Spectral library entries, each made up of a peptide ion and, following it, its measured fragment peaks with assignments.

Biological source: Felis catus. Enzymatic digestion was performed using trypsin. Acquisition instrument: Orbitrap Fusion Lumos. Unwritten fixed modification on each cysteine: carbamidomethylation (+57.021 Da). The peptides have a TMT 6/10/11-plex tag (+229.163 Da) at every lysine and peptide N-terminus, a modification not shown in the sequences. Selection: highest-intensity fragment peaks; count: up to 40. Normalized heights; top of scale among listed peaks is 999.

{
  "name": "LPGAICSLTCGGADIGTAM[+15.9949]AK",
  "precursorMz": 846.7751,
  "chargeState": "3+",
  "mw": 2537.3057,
  "mz_array": [110.07, 133.04, 230.17, 248.18, 301.24, 329.24, 341.23, 343.25, 356.70, 370.70, 376.28, 447.31, 489.36, 496.27, 530.35, 540.81, 541.32, 568.37, 573.87, 594.35, 601.39, 603.40, 665.39, 681.45, 732.44, 759.46, 789.50, 812.84, 814.49, 815.49, 823.46, 841.48, 842.69, 910.50, 928.51, 988.57, 1041.61, 1042.59, 1125.64, 1142.64],
  "intensity_array": [94, 172, 999, 96, 96, 169, 103, 353, 109, 120, 544, 222, 141, 174, 157, 182, 211, 423, 102, 157, 205, 110, 93, 324, 173, 366, 127, 92, 112, 150, 400, 135, 101, 184, 210, 100, 180, 110, 104, 131],
  "annotation": ["", "immonium C(cam)", "intact tag", "", "", "", "", "b1+", "", "", "y1+", "y2+", "", "", "y3-CH4SO+", "", "", "b4+", "", "y3+", "y4-CH4SO+", "", "y4+", "b5+", "", "y6-CH4SO+", "", "", "", "", "y6+", "b6+", "", "b7-H2O+", "b7+", "", "", "", "", "b9+"]
}
Match confidence: 0.99